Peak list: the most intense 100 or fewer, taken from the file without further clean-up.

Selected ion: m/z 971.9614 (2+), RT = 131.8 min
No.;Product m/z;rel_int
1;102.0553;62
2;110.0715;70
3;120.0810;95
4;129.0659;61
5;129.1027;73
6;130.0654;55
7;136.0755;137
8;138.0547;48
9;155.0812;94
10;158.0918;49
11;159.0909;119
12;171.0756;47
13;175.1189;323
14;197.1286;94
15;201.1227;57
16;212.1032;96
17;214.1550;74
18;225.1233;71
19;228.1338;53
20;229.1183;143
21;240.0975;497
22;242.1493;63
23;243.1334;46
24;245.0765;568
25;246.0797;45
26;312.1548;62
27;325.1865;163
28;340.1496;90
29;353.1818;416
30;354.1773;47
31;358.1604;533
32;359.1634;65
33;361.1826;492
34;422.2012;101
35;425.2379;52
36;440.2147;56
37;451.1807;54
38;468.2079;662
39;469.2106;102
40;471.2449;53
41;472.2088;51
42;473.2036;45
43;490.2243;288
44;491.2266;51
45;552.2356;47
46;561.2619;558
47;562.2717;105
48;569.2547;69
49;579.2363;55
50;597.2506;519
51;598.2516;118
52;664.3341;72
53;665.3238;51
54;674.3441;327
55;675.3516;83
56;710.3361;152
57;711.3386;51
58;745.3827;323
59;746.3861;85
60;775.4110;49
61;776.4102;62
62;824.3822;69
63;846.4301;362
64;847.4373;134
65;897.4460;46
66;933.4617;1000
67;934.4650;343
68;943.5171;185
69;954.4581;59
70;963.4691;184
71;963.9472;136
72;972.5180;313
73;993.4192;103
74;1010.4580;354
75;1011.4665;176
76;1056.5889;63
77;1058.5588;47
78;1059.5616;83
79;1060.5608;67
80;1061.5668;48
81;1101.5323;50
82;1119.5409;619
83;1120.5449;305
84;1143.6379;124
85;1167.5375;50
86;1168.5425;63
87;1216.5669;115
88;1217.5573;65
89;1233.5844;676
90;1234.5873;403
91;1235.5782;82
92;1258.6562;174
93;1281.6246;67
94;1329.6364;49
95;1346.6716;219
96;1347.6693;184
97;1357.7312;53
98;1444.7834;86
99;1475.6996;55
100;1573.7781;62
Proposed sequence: [Gln->pyro-Glu]-QQLDELNWSTALAEGER, probability 99%
Monoisotopic mass: 1941.9068 Da | Cleavages seen: 14 of 16 | Neutral mass: 1941.908 Da | Order not fixed by the main ion series: Q1-Q2, G15-E16
Fragment assignments: 102.0553 imm E, 158.0918 y1-NH3, 159.0909 imm W, 175.1189 y1, 201.1227 int(LD-CO), 212.1032 a2, 214.1550 int(QL-CO), 225.1233 int(EL-H2O), 228.1338 int(LN), 229.1183 int(LD), 240.0975 b2, 242.1493 int(QL), 243.1334 int(EL), 245.0765 int(DE), 246.0797 int(DE)+i, 325.1865 a3, 340.1496 int(LDE-H2O), 353.1818 b3, 358.1604 int(LDE), 359.1634 int(LDE)+i, 361.1826 y3, 440.2147 a4, 451.1807 b4-NH3, 468.2079 b4, 469.2106 b4+i, 471.2449 int(LDEL), 473.2036 y4-NH3, 490.2243 y4, 491.2266 y4+i, 561.2619 y5, 569.2547 a5, 579.2363 b5-H2O, 597.2506 b5, 598.2516 b5+i, 665.3238 y12-NH3²⁺, 674.3441 y6, 675.3516 y6+i, 710.3361 b6, 711.3386 b6+i, 745.3827 y7, 746.3861 y7+i, 824.3822 b7, 846.4301 y8, 847.4373 y8+i, 933.4617 y9, 934.4650 y9+i, 1010.4580 b8, 1011.4665 b8+i, 1101.5323 y10-H2O, 1119.5409 y10, 1120.5449 y10+i, 1216.5669 y11-NH3, 1233.5844 y11, 1234.5873 y11+i, 1329.6364 y12-NH3, 1346.6716 y12, 1347.6693 y12+i, 1475.6996 y13

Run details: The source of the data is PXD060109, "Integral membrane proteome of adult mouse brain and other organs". The material is from Mus musculus. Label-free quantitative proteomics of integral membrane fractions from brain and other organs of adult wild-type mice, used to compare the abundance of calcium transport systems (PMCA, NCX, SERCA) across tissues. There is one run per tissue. Conditions of this sample: genotype: wild type; material: bladder; extract: integral membrane fraction (carbonate-extracted); time: adult. Protease: trypsin.